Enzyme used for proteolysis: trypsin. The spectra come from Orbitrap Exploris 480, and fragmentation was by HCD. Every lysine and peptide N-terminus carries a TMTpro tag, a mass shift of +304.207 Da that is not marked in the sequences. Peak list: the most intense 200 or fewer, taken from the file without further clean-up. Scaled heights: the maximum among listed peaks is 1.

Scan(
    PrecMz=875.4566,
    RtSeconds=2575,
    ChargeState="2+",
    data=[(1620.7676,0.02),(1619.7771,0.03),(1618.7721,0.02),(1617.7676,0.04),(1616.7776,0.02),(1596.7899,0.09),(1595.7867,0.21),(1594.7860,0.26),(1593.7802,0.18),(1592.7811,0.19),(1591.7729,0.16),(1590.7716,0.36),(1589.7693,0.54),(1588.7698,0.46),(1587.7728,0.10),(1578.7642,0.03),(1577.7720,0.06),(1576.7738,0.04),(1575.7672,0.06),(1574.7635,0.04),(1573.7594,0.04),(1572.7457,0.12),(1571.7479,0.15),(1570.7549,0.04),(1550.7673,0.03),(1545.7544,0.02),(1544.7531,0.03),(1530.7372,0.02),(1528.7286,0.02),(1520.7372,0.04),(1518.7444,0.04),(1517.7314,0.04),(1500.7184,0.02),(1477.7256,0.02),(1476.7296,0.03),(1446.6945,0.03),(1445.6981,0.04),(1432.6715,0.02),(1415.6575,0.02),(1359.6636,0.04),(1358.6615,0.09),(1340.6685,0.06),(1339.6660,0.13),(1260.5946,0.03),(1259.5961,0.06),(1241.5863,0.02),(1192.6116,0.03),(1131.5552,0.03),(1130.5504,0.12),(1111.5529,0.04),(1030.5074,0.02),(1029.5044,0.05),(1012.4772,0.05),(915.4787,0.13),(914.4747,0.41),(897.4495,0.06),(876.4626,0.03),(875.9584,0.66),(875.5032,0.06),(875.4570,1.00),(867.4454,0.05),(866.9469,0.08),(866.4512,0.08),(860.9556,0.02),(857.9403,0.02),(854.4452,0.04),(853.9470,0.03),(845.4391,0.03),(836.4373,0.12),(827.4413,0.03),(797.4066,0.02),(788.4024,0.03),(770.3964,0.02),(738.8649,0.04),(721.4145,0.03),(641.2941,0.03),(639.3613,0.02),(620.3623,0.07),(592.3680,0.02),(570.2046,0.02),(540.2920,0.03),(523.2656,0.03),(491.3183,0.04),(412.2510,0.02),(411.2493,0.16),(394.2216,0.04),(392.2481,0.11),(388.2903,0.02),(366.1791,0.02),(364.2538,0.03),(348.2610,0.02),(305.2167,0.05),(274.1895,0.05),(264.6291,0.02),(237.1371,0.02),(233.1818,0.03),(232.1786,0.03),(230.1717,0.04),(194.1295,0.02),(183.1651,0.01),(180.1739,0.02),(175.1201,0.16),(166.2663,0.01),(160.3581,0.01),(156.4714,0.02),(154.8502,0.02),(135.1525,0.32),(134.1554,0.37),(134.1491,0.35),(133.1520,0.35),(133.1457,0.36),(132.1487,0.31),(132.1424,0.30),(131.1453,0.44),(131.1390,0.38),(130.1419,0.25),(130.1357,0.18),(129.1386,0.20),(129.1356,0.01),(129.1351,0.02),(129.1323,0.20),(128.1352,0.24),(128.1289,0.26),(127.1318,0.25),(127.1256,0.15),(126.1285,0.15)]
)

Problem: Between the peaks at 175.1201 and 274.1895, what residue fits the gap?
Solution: A difference of 99.0694 is observed; it matches valine (V), residue mass 99.0684.

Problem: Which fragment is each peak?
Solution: 126.1285: reporter ion, 127.1256: reporter ion, 127.1318: reporter ion, 128.1289: reporter ion, 128.1352: reporter ion, 129.1323: reporter ion, 129.1351: reporter ion, 129.1356: reporter ion, 129.1386: reporter ion, 130.1357: reporter ion, 130.1419: reporter ion, 131.1390: reporter ion, 131.1453: reporter ion, 132.1424: reporter ion, 132.1487: reporter ion, 133.1457: reporter ion, 133.1520: reporter ion, 134.1491: reporter ion, 134.1554: reporter ion, 135.1525: reporter ion, 175.1201: y1, 237.1371: int. HV, 274.1895: y2, 305.2167: intact tag, 364.2538: a1, 366.1791: int. VEH, 392.2481: b1, 394.2216: y3-NH3, 411.2493: y3, 412.2510: y3 isotope, 491.3183: b2, 523.2656: y4-NH3, 540.2920: y4, 592.3680: a3, 620.3623: b3, 639.3613: y5, 721.4145: b4, 738.8649: b11++, 788.4024: b12++, 827.4413: y7, 836.4373: b5, 866.4512: prec-H2O++, 866.9469: prec-H2O++ isotope, 867.4454: prec-H2O++ 2nd isotope, 875.4570: prec++, 875.9584: prec++ isotope, 876.4626: prec++ 2nd isotope, 897.4495: y8-NH3, 914.4747: y8, 915.4787: y8 isotope, 1012.4772: y9-NH3, 1029.5044: y9, 1030.5074: y9 isotope, 1111.5529: b8, 1130.5504: y10, 1131.5552: y10 isotope, 1192.6116: b9-H2O, 1241.5863: y11-H2O, 1259.5961: y11, 1260.5946: y11 isotope, 1339.6660: b10, 1340.6685: b10 isotope, 1358.6615: y12, 1359.6636: y12 isotope, 1476.7296: b11, 1477.7256: b11 isotope

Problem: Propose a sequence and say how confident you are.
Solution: SVETDSSTVEHVR (0.99)

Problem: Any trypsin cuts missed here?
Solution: Zero.

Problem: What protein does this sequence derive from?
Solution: Cytoplasmic FMR1-interacting protein 2 (Cyfip2, Q5SQX6), residues 1227 to 1239.

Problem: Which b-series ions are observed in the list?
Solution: b1, b2, b3, b4, b5, b8, b10, b11 and b12.